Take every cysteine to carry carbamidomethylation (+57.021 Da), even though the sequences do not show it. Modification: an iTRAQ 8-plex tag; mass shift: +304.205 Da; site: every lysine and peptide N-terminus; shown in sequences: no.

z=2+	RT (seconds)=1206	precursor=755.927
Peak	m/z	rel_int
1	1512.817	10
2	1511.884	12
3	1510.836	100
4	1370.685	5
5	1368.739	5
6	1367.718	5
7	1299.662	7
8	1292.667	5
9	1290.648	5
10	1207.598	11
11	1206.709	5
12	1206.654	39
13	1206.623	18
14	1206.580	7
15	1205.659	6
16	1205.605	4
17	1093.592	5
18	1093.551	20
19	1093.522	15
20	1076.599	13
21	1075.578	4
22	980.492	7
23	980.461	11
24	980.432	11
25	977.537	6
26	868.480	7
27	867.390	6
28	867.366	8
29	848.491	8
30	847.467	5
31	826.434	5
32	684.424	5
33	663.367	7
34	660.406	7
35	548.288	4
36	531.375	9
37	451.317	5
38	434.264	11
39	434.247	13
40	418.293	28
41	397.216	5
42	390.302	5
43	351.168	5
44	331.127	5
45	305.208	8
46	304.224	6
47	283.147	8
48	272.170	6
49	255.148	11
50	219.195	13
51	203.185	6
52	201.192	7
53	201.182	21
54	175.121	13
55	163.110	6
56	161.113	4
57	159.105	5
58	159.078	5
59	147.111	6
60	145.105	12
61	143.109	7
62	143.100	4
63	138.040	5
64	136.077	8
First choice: LIICGGSAYPR
Est. probability: 0.99
PTMs: only the fixed ones | Chemical formula: C60[13C]7H111N18[15N]O18S | Calculated monoisotopic mass: 1509.8280 Da | Share of listed intensity explained: 21% | Observed mass: 1509.839 Da
Marked peaks:
136.077	immonium Y
175.121	y1
255.148	y2-17
272.170	y2
305.208	cleaved tag
390.302	a1
418.293	b1
531.375	b2
867.366	y8
980.461	y9
1076.599	b8
1093.551	y10

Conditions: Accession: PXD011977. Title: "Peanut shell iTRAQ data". The sample material stems from Arachis hypogaea. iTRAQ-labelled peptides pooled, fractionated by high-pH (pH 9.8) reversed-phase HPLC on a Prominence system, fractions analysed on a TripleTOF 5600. The sample: run type: fraction series; material: shell; extract: high-pH reversed-phase peptide fraction; itraq channels: mixed treatment conditions. Digestion protease: trypsin. Spectra from TripleTOF 5600.